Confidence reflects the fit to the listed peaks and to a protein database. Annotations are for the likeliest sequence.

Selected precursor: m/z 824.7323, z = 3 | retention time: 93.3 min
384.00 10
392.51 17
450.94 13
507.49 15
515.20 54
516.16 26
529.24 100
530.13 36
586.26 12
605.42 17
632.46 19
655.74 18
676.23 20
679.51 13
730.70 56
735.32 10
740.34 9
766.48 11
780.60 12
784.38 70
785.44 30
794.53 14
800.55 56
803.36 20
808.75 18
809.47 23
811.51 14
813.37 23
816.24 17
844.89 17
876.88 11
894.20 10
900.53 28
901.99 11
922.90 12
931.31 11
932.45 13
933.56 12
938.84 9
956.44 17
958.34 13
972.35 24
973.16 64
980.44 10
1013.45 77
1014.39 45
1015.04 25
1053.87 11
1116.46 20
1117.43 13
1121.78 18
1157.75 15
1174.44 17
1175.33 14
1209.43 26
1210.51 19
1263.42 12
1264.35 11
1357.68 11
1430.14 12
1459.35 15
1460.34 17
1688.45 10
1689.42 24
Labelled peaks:
529.24 → y5
784.38 → y8
956.44 → y10
1116.46 → y11
1263.42 → y12
632.46 → y12 2+
730.70 → y14 2+
931.31 → y17 2+
515.20 → b3
740.34 → b5
900.53 → b6
1013.45 → b7
605.42 → b9 2+
844.89 → b13 2+
972.35 → b16 2+
530.13 → y5 M+1
785.44 → y8 M+1
1014.39 → b7 M+1
1117.43 → y11 M+1
1264.35 → y12 M+1
Hits:
1. [+229.1629]-GEVPQC[+57.0215]LPVFC[+57.0215]GDPGTPAEGR, 99%
Modifications: a TMT 6/10/11-plex tag on the N-terminus, carbamidomethylation on C6 and carbamidomethylation on C11
Elemental formula: C103[13C]4H167N28[15N]O34S2
Calculated monoisotopic mass: 2471.1776 Da
Matched intensity: 47%
Protein's organism: Mus musculus
Order taken from the database: G1-V3, P8-V9, G12-D13, P14-T16, P17-R21

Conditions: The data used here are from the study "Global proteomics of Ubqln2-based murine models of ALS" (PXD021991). Species in the dataset: Homo sapiens and Mus musculus. The digest was prepared with trypsin. The method of fragmentation was CID. Fragment masses are of low resolution, good to about 0.5 m/z.